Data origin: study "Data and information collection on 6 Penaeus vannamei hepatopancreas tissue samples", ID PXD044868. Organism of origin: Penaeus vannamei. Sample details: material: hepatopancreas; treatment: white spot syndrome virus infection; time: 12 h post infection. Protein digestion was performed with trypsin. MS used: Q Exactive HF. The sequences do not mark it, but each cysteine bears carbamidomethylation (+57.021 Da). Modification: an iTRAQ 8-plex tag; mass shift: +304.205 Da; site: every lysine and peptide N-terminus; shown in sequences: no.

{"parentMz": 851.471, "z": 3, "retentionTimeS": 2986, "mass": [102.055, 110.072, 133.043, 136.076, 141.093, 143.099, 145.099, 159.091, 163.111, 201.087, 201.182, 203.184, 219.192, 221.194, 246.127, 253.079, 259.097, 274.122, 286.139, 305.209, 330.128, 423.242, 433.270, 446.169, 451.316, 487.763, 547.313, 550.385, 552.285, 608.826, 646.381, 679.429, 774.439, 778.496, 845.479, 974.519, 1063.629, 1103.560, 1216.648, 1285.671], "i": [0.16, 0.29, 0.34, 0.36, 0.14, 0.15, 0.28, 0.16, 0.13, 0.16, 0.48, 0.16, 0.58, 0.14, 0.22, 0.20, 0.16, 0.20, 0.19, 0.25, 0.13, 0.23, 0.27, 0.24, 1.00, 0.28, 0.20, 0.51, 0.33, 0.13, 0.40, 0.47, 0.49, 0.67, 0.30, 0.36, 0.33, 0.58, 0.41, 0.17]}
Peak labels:
451.316 → y1 +K
550.385 → y2 +V
679.429 → y3 +E
778.496 → y4 +V
1063.629 → y7 +GDI
433.270 → b1 +Q
547.313 → b2 +N
646.381 → b3 +V
774.439 → b4 +Q
845.479 → b5 +A
974.519 → b6 +E
1103.560 → b7 +E
1216.648 → b8 +L
201.087 → int(AE)
246.127 → int(LC-CO)
274.122 → int(LC)
286.139 → int(IGD)
330.128 → int(AEE)
446.169 → int(CIGD)
102.055 → imm E
133.043 → imm C(cam)
305.209 → tag ion
Plausible peptides:
* QNVQAEELCIGDIVEVK | high
Modifications: only the fixed ones
Explained intensity: 64%
Cleavages seen: 13 of 16
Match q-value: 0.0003
Observed mass: 2551.391 Da
Order not shown by the fragments: C9-I10, G11-I13